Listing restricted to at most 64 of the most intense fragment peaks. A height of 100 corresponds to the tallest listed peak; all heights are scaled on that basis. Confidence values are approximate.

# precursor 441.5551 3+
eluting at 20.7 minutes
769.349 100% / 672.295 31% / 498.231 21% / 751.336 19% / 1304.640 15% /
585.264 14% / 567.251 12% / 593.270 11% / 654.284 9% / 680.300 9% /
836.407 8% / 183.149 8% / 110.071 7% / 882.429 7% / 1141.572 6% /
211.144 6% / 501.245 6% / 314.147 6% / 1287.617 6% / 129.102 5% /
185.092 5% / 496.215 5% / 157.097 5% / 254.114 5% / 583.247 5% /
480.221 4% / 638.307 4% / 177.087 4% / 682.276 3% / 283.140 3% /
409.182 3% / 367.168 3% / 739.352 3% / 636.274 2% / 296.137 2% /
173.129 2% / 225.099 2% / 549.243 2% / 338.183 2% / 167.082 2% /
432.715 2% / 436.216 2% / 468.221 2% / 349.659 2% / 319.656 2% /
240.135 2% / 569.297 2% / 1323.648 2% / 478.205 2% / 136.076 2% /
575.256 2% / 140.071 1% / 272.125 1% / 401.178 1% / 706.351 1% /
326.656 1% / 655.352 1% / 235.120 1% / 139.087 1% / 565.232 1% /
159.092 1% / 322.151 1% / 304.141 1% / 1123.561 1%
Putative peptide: QTEKPTHYRY (0.90)
Mods: none
Elemental formula: C59H87N17O18
Theoretical neutral mass: 1321.6415 Da
Mass error: +1.5 ppm
Bonds covered: 6 of 9
Protein's organism: Homo sapiens
Precursor neutral mass: 1321.643 Da
Stretches of unproven order: Q1-K4
Annotated peaks:
769.349 100% ? / 672.295 31% ? / 498.231 21% ? / 751.336 19% ? / 1304.640 15% ? /
585.264 14% ? / 567.251 12% ? / 593.270 11% ? / 654.284 9% ? / 680.300 9% ? /
836.407 8% y6 / 183.149 8% ? / 110.071 7% immonium H / 882.429 7% ? / 1141.572 6% b9 /
211.144 6% ? / 501.245 6% y3 / 314.147 6% ? / 1287.617 6% ? / 129.102 5% ? /
185.092 5% ? / 496.215 5% ? / 157.097 5% ? / 254.114 5% ? / 583.247 5% ? /
480.221 4% ? / 638.307 4% y4 / 177.087 4% ? / 682.276 3% ? / 283.140 3% ? /
409.182 3% ? / 367.168 3% ? / 739.352 3% y5 / 636.274 2% ? / 296.137 2% ? /
173.129 2% ? / 225.099 2% ? / 549.243 2% ? / 338.183 2% y2 / 167.082 2% ? /
432.715 2% ? / 436.216 2% ? / 468.221 2% ? / 349.659 2% ? / 319.656 2% y4^2+ /
240.135 2% ? / 569.297 2% ? / 1323.648 2% ? / 478.205 2% ? / 136.076 2% immonium Y /
575.256 2% ? / 140.071 1% ? / 272.125 1% ? / 401.178 1% ? / 706.351 1% ? /
326.656 1% ? / 655.352 1% ? / 235.120 1% ? / 139.087 1% ? / 565.232 1% ? /
159.092 1% ? / 322.151 1% ? / 304.141 1% ? / 1123.561 1% b9-H2O
Likely interfering peptide: LPSSPSHSA, charge 2, m/z 441.72; its peaks: y2 177.087, b2 211.144, y3 314.147, y4 401.178, y5 498.231, b6 569.297, y6 585.264, y7 672.295, b7 706.351, y8 769.349

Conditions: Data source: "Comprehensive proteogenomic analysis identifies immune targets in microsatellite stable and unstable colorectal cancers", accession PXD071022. The sample was sourced from Homo sapiens. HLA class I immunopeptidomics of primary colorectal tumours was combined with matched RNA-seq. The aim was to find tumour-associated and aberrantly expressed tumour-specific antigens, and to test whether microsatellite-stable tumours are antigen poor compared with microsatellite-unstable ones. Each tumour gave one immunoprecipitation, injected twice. The experiment did not involve protease digestion of the sample. Acquisition instrument: Orbitrap Ascend.